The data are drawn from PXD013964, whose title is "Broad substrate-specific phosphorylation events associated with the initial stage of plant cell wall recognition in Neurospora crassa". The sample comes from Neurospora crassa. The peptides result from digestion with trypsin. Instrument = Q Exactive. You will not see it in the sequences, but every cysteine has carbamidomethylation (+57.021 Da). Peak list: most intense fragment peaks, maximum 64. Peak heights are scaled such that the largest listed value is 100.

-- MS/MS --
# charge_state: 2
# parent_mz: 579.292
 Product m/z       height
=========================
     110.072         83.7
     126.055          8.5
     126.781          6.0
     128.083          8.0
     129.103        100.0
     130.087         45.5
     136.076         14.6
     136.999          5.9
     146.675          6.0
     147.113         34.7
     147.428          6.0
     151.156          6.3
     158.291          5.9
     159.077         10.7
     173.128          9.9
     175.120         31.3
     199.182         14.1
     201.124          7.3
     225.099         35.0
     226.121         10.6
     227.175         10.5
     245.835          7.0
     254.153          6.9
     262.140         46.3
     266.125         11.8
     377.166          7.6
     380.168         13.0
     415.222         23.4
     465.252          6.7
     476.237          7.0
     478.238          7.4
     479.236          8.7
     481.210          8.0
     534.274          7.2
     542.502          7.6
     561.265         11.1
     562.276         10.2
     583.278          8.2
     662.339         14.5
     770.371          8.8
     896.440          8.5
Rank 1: ASISHSVVDDK
Certainty: 0.99
Next best: none close
Molecular formula: C48H80N14O19 | Calculated monoisotopic mass: 1156.5724 Da | Explained intensity: 63% | Bonds covered: 7 of 10 | Order not fixed by the main ion series: A1-S2, I3-H5
Peak annotations:
110.072: imm H
129.103: y1-H2O
130.087: y1-NH3
147.113: y1
159.077: b2
173.128: internal-SI-CO
201.124: internal-SI
225.099: internal-SH
254.153: b3-H2O
262.140: y2
377.166: y3
476.237: y4
478.238: b5-H2O
583.278: b6
662.339: y6
896.440: b9